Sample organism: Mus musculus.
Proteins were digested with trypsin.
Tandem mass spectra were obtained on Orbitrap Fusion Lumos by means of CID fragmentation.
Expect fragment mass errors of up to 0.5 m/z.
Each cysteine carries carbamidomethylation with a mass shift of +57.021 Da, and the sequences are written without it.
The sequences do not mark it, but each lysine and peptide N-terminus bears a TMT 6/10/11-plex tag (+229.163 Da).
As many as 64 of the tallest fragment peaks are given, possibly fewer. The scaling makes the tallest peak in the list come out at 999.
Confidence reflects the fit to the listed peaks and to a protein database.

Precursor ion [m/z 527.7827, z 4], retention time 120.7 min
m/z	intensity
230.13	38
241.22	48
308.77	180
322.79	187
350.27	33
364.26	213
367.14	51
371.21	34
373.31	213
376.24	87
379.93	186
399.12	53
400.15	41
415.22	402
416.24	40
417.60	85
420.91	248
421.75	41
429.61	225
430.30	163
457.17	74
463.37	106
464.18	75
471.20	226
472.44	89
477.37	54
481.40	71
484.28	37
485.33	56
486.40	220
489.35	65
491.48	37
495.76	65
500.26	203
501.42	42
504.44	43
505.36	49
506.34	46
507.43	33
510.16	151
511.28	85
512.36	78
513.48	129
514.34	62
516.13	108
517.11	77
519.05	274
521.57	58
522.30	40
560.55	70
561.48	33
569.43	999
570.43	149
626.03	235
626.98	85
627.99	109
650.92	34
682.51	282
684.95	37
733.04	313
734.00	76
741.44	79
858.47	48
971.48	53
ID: HNYTLLPDALNVEHSR
Confidence: 99%
PTMs: only the fixed ones | Molecular formula: C90[13C]4H147N26[15N]O28 | Mass error: +0.2 ppm | Intensity explained: 46% | Bonds covered: 8 of 15 | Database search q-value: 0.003 | Protein: Nebulin (Neb, A0A571BF58) | Species: Mus musculus | Precursor neutral mass: 2107.102 Da | Order not shown by the fragments: P7-A9, L10-E13, H14-R16
Matched peaks:
230.13	38	none
241.22	48	none
308.77	180	none
322.79	187	b3^2
350.27	33	none
364.26	213	none
367.14	51	b1
371.21	34	none
373.31	213	b4^2
376.24	87	none
379.93	186	y10^3
399.12	53	y3
400.15	41	none
415.22	402	none
416.24	40	none
417.60	85	y11^3
420.91	248	none
421.75	41	none
429.61	225	b5^2
430.30	163	none
457.17	74	none
463.37	106	y8^2 or b2-H2O
464.18	75	none
471.20	226	none
472.44	89	none
477.37	54	none
481.40	71	b2
484.28	37	none
485.33	56	none
486.40	220	b6^2
489.35	65	none
491.48	37	none
495.76	65	none
500.26	203	none
501.42	42	none
504.44	43	none
505.36	49	none
506.34	46	none
507.43	33	none
510.16	151	y4-H2O
511.28	85	none
512.36	78	none
513.48	129	none
514.34	62	none
516.13	108	none
517.11	77	none
519.05	274	none
521.57	58	none
522.30	40	none
560.55	70	none
561.48	33	none
569.43	999	y10^2
570.43	149	none
626.03	235	y11^2
626.98	85	none
627.99	109	b9^2
650.92	34	none
682.51	282	y12^2
684.95	37	none
733.04	313	y13^2
734.00	76	none
741.44	79	none
858.47	48	b5
971.48	53	b6